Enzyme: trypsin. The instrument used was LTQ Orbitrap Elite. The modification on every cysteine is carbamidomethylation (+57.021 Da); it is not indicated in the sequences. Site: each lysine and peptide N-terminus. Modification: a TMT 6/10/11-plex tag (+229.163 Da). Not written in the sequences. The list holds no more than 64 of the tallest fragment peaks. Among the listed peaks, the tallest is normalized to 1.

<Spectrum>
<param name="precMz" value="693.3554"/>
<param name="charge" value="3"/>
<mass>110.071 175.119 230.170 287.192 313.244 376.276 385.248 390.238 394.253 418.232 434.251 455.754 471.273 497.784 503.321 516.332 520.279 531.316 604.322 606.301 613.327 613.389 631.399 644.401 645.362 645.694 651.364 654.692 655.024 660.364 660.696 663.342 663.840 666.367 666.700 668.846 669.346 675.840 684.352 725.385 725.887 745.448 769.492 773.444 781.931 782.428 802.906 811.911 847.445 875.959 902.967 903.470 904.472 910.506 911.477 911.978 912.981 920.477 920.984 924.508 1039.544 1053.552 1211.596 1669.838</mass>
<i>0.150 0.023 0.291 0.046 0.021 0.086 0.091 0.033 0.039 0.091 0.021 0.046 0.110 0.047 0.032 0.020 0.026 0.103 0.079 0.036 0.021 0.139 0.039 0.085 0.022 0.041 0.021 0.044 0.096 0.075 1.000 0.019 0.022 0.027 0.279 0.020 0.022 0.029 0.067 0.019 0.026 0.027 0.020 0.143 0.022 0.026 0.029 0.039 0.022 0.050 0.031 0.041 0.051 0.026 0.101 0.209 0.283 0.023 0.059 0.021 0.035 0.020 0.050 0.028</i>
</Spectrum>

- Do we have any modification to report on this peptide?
  Yes; phosphorylation on S13.

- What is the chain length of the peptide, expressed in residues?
  Its length is 14 residues.

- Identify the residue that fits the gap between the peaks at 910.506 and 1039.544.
  They sit 129.038 apart, and that matches glutamate (E) (residue mass 129.043).

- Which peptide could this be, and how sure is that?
  GMIIEHEGDRPAS[Phospho]K, probability 99%

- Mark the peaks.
  660.70 [precursor-H3PO4(3+)], 230.17 [whole tag], 110.07 [imm H], 773.44 [b5], 613.39 [y4-H3PO4], 471.27 [y7-H3PO4(2+)], 531.32 [b3], 385.25 [y5-H3PO4(2+)], 418.23 [b2], 376.28 [y1], 644.40 [b4], 604.32 [y9-H3PO4(2+)], 684.35 [b10(2+)], 1211.60 [b9], 455.75 [b6(2+)], 287.19 [b1], 606.30 [b9(2+)], 1039.54 [b7], 390.24 [a2], 503.32 [a3], 675.84 [b10-NH3(2+)], 802.91 [b13-H3PO4(2+)], 745.45 [a5], 725.89 [y11-H3PO4(2+) 13C], 520.28 [b7(2+)], 910.51 [b6], 782.43 [y12-H3PO4(2+) 13C], 847.45 [y13-H3PO4(2+)], 781.93 [y12-H3PO4(2+)], 669.35 [y10-H3PO4(2+) 13C], 516.33 [y3-H3PO4], 668.85 [y10-H3PO4(2+)], 769.49 [y5-H3PO4], 725.39 [y11-H3PO4(2+)]